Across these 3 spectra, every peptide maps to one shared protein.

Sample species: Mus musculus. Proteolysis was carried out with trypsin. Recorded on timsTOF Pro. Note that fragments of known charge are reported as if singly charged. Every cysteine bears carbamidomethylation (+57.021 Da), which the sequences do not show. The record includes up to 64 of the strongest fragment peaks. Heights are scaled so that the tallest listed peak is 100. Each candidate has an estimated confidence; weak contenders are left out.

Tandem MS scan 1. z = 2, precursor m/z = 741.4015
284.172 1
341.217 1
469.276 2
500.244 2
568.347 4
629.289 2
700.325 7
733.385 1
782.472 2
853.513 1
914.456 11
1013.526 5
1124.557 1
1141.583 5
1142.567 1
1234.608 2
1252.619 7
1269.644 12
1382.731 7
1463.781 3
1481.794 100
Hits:
1. VLQQVK[hydroxyisobutyryl]AESEHK - 0.90
What each peak is:
y2 284.172
b3 341.217
b4 469.276
y4 500.244
b5 568.347
y5 629.289
y6 700.325
b6 782.472
b7 853.513
y7 914.456
y8 1013.526
y9-NH3 1124.557
y9 1141.583
y10-NH3 1252.619
y10 1269.644
y11 1382.731
prec 1481.794

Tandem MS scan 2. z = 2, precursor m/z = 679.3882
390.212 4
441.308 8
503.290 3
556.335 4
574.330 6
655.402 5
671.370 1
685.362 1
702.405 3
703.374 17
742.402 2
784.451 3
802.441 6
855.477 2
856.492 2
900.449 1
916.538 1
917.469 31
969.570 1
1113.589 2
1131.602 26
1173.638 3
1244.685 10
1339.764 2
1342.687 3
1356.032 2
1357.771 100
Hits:
1. LLK[hydroxyisobutyryl]DVEALSQR - 0.90
What each peak is:
y3 390.212
b3 441.308
y4 503.290
b4 556.335
y5 574.330
b5 655.402
y6-H2O 685.362
y6 703.374
b6 784.451
y7 802.441
b7 855.477
y8-NH3 900.449
y8 917.469
y9-H2O 1113.589
y9 1131.602
y10 1244.685
prec 1357.771

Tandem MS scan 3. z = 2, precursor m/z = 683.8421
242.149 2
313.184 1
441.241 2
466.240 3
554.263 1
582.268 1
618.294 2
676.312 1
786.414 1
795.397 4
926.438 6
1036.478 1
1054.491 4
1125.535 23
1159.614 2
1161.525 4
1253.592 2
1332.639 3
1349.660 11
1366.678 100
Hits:
1. LQAQMK[hydroxyisobutyryl]DYQR - 0.90
What each peak is:
b2 242.149
b3 313.184
b4 441.241
y3 466.240
y8-H2O^2 554.263
y9-H2O^2 618.294
b6 786.414
y5 795.397
y6 926.438
y7-H2O 1036.478
y7 1054.491
y8 1125.535
y9 1253.592
prec 1366.678

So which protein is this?
Myosin-10 (Myh10, Q61879).